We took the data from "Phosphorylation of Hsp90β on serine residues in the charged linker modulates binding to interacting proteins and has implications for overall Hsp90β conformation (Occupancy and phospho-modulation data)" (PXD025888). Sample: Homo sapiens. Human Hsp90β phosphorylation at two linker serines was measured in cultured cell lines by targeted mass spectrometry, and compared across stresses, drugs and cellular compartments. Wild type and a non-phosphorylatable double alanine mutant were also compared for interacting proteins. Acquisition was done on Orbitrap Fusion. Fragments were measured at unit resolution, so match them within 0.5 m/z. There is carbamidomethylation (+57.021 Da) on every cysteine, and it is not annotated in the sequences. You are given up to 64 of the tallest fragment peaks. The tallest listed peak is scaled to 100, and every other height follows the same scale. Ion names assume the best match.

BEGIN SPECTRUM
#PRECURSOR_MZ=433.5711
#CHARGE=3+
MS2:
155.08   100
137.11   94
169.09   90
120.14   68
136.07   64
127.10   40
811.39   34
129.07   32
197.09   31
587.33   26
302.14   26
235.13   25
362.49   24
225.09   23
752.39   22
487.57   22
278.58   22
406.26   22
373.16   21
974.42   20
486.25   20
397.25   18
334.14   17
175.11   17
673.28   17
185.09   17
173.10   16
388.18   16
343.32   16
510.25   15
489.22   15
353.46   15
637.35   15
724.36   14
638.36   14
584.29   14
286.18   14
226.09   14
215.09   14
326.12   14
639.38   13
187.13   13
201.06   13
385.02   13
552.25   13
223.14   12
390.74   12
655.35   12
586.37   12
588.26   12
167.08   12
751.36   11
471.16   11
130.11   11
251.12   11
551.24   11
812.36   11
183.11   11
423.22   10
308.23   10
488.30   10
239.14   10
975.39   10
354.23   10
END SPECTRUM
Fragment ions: {"y1 +K[Label:13C(6)15N(2)]": 155.08, "y2 +F": 302.14, "y3 +A": 373.16, "y3²⁺": 187.13, "y4 +L": 486.25, "y5 +T": 587.33, "y6 +H": 724.36, "y7 +S": 811.39, "y7²⁺": 406.26, "y8 +Y": 974.42, "b2 +AG": 129.07, "y1-H2O": 137.11, "immonium F": 120.14, "immonium Y": 136.07, "y5+i": 588.26, "y7+i": 812.36, "y8+i": 975.39}
Suggested sequence: AGPVYSHTLAFK[Label:13C(6)15N(2)], very high, 99%
Chemical formula: C55[13C]6H91N13[15N]2O16; Calculated mass: 1297.6910 Da; Precursor error: +0.3 ppm; Intensity explained: 42%; Bonds covered: 9 of 11; Protein match: TELO2-interacting protein 1 homolog (TTI1, O43156); Position in protein: 970-981